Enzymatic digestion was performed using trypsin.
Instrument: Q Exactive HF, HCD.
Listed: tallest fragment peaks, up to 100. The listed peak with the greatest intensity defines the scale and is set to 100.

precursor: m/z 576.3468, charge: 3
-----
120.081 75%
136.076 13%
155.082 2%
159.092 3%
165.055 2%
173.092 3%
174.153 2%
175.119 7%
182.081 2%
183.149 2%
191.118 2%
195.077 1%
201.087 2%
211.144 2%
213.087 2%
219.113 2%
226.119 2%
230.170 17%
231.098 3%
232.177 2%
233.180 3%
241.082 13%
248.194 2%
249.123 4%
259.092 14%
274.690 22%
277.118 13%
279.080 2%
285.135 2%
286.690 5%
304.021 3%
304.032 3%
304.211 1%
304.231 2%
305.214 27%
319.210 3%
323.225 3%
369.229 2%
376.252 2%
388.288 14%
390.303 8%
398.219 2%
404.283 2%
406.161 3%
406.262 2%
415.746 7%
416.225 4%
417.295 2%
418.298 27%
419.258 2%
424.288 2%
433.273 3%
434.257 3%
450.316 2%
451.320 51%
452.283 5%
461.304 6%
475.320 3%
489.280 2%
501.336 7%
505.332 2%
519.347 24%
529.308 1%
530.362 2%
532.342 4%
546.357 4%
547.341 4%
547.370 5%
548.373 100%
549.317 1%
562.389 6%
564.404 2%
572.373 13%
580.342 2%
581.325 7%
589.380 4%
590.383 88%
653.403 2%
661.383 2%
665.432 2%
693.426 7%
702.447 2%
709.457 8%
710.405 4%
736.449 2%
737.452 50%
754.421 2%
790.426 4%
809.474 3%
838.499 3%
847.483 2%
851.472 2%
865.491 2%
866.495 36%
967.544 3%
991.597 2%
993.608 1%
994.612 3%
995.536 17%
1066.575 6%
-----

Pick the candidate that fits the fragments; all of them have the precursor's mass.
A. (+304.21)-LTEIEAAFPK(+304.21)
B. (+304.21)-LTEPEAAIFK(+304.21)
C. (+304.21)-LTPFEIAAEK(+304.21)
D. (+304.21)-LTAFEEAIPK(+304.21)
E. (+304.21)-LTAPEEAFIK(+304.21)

D. Compare the matched b and y ions: 6 for A, 3 for B, 3 for C, 10 for D and 5 for E.

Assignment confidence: 99%
Interpreted peaks: 120.08: imm(F), 155.08: int. TA-H2O, 173.09: int. TA, 183.15: int. IP-CO, 191.12: int. AF-CO, 201.09: int. EA, 211.14: int. IP, 219.11: int. AF, 231.10: int. EE-CO, 241.08: int. EE-H2O, 249.12: int. FE-CO, 259.09: int. EE, 274.69: y2++, 277.12: int. FE, 305.21: cleaved tag, 390.30: a1, 406.16: int. FEE, 418.30: b1, 451.32: y1, 501.34: b2-H2O, 519.35: b2, 530.36: y2-H2O, 548.37: y2, 562.39: a3, 572.37: b3-H2O, 590.38: b3, 709.46: a4, 737.45: b4, 838.50: a5, 866.50: b5, 967.54: a6, 995.54: b6, 1066.58: b7